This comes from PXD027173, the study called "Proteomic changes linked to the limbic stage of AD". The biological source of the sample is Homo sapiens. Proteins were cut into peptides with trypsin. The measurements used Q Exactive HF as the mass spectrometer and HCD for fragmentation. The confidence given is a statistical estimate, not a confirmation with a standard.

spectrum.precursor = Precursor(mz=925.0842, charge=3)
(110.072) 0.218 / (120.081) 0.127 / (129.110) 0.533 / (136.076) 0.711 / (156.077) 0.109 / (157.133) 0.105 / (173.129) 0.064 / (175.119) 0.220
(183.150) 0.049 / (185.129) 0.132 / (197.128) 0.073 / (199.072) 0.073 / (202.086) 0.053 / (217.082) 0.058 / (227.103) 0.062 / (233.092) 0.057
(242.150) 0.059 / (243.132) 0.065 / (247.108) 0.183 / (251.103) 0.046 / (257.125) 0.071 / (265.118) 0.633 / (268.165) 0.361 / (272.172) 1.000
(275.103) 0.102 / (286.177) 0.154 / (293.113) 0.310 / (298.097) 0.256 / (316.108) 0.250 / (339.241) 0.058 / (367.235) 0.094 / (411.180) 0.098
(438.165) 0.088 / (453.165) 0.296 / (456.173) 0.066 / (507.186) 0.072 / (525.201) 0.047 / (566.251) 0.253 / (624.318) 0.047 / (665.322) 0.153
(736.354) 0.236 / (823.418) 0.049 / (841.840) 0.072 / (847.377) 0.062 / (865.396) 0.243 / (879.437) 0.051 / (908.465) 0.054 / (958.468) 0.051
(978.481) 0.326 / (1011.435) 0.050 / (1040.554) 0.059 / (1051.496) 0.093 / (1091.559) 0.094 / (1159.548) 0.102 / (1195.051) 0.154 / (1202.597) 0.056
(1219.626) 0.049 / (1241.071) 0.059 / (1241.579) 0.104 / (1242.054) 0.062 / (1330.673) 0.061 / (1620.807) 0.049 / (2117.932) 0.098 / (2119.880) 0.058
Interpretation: EYYSEADASHC(cam)IQQILEAVLHC(cam)H
Estimated confidence: 99%
Runners-up: none found
Calculated mass: 2772.2272 Da
Error: +1.3 ppm
Matched intensity: 59%
Neutral mass: 2772.231 Da
Peptide ends: one end was not made by the enzyme
Residues whose order the peaks leave open: E1-Y2, S4-E5, A6-D7, A8-S9, C11-Q13
Explained peaks: 110.072 [imm(H)] | 136.076 [imm(Y)] | 156.077 [y1] | 199.072 [internal SE-H2O] | 217.082 [internal SE] | 233.092 [internal YS-H2O] | 242.150 [internal IQ] | 243.132 [internal LE] | 251.103 [internal YS] | 257.125 [internal QQ] | 265.118 [a2] | 275.103 [b2-H2O] | 293.113 [b2] | 298.097 [y2-H2O] | 316.108 [y2] | 411.180 [internal HC(cam)I] | 438.165 [b3-H2O] | 453.165 [y3] | 456.173 [b3] | 525.201 [b4-H2O] | 566.251 [y4] | 665.322 [y5] | 736.354 [y6] | 841.840 [b14^2+] | 847.377 [y7-H2O] | 865.396 [y7] | 879.437 [y14^2+] | 958.468 [y16^2+] | 978.481 [y8] | 1051.496 [y18^2+] | 1091.559 [y9] | 1159.548 [y20^2+] | 1202.597 [y10-NH3] | 1219.626 [y10] | 1241.071 [y21^2+] | 1241.579 [y21^2+ 13C] | 1330.673 [y11-NH3] | 1620.807 [y13]